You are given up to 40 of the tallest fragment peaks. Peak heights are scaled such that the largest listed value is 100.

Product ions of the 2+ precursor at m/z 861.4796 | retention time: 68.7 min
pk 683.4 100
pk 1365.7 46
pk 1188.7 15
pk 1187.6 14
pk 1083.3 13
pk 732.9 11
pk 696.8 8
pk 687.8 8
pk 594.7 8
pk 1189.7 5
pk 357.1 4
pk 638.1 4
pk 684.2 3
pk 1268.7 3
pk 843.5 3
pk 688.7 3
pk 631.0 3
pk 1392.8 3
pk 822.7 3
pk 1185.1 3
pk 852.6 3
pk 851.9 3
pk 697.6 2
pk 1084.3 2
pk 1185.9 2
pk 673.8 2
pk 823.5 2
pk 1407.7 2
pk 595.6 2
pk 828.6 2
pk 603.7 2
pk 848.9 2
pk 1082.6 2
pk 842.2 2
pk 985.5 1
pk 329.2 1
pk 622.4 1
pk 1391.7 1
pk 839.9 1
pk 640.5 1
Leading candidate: TGVVPPADIDVIMVAPK 0.90
Modified residues: none; Calculated mass: 1720.9433 Da; Precursor mass error: +0.8 ppm; Intensity explained: 58%; Species: Bacteroides thetaiotaomicron; Observed mass: 1720.945 Da
Peak labels:
mz,ion
1268.7,y12
1365.7,y13
683.4,y13²⁺
732.9,y14²⁺
357.1,b4
622.4,b7
1407.7,b14
1082.6,y10-H2O
852.6,prec-H2O²⁺

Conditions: Sample: Bacteroides thetaiotaomicron. Bacteroides thetaiotaomicron strain 3731 was grown on seaweed-derived carrageenan or galactose as the sole carbon source, in triplicate. Soluble, secreted and membrane proteomes were enriched and analysed by LC-MS/MS to find proteins used in seaweed polysaccharide degradation. Sample details: strain: 3731. For digestion, trypsin was used. Fragment spectra were generated by CID and measured on LTQ Orbitrap Classic. Expect fragment mass errors of up to 0.5 m/z.